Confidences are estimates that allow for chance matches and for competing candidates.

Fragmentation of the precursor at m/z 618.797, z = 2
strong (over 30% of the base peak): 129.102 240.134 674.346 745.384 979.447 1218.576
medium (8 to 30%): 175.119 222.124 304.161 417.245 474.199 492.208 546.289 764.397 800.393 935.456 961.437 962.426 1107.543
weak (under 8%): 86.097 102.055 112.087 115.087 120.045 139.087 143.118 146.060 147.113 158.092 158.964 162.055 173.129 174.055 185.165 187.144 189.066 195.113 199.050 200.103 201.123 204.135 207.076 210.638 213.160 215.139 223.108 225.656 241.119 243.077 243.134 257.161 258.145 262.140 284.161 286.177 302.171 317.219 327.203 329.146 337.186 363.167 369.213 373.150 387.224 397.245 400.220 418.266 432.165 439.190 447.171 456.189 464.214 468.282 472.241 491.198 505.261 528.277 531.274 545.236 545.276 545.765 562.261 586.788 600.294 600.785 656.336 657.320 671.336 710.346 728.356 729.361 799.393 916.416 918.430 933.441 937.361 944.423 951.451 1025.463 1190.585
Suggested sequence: KEGEEQGFQGK, highly likely
Mods: none | Theoretical neutral mass: 1235.5782 Da | Share of listed intensity explained: 32% | Bonds covered: 3 of 10 | Precursor neutral mass: 1235.579 Da
Matched peaks: immonium E at 102.055, y1-H2O at 129.102, y1 at 147.113, y2 at 204.135, b2-H2O at 240.134, b2-NH3 at 241.119, b2 at 258.145, y9-H2O at 961.437, y9-NH3 at 962.426, y9 at 979.447

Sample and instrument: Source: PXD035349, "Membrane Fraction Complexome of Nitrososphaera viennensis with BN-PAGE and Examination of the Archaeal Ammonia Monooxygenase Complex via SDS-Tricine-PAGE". The specimen is from Nitrososphaera viennensis EN76. Conditions of this sample: strain: EN76; material: membrane fraction; medium: freshwater medium with ammonium chloride and pyruvate; setting: continuous bioreactor culture; extract: n-dodecyl-beta-D-maltoside solubilised membrane proteins, gel bands. Digestion of the proteins employed trypsin. The data come from Q Exactive HF. Fragments with a clear isotope pattern were recalculated as singly charged ions.